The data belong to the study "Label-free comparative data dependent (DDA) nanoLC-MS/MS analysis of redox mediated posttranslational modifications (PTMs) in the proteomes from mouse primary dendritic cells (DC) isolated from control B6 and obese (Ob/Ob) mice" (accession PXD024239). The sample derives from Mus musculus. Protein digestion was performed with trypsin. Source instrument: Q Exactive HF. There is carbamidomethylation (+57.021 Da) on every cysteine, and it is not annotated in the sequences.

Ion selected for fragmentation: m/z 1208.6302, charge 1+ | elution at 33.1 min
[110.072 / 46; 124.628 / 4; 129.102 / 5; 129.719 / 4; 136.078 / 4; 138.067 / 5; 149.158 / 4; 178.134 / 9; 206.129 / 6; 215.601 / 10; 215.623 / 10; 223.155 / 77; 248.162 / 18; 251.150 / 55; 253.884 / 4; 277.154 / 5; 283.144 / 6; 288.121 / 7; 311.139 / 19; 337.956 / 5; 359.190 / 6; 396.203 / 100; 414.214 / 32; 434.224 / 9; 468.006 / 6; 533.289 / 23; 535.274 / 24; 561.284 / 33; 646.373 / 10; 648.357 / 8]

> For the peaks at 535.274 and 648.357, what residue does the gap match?
The gap equals 113.083 and corresponds to leucine or isoleucine (L/I), which has a residue mass of 113.084.

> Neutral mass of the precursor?
That works out to 1207.623 Da: (m/z − 1.00728) × 1.

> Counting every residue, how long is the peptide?
10 amino acid residues.

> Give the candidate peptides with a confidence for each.
  HIYFITGETK (prob. 99%)

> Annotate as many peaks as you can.
immonium H = 110.072, y1-H2O = 129.102, immonium Y = 136.078, a2 = 223.155, y2 = 248.162, b2 = 251.150, internal IY = 277.154, internal YF-CO = 283.144, internal TGE = 288.121, internal YF = 311.139, y3-H2O = 359.190, b3 = 414.214, y4 = 434.224, a4 = 533.289, y5 = 535.274, b4 = 561.284, y6 = 648.357